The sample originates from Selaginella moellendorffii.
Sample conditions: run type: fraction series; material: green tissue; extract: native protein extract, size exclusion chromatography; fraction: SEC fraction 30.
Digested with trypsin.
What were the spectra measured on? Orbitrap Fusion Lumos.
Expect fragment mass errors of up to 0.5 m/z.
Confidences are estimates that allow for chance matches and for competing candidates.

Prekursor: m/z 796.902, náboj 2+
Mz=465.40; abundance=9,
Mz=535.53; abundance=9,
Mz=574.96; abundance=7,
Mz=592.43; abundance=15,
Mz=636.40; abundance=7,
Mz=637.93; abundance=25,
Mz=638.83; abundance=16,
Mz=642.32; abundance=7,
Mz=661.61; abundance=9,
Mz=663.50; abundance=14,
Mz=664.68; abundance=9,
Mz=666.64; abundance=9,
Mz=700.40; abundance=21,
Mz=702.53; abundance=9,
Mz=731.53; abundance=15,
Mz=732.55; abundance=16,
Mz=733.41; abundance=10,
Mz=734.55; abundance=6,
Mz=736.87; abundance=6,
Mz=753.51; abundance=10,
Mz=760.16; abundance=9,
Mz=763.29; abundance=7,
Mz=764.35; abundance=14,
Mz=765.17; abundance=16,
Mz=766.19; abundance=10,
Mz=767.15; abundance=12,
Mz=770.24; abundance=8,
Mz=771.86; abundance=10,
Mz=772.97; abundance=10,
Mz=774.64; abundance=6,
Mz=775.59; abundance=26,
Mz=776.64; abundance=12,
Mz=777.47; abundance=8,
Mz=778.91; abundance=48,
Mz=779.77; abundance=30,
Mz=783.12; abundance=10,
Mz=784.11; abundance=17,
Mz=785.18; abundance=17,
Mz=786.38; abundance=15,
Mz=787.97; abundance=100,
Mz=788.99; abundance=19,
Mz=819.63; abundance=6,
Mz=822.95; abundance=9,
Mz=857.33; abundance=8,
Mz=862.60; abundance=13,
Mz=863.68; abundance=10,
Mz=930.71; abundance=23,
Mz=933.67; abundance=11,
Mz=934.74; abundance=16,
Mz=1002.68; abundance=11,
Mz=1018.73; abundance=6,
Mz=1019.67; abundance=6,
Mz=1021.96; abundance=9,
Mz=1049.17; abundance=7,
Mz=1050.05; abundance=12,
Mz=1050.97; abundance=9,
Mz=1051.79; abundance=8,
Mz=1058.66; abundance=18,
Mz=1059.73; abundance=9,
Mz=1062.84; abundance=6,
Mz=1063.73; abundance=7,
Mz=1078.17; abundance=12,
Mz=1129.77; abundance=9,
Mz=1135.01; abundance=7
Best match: AFVAAAEAAQAGAESTK - 0.99
Modified residues: none
Chemical formula: C68H109N19O25
Matched intensity: 28%
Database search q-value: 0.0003
Precursor neutral mass: 1591.789 Da
What each peak is: 535.53: y5 | 592.43: y6 +G | 663.50: y7 +A | 862.60: y9 +AQ | 933.67: y10 +A | 731.53: b8 | 930.71: b10 +AQ | 1058.66: b12 +AG | 1129.77: b13 +A | 642.32: b7-18 | 787.97: precursor-18^2+ | 1059.73: b12 isotope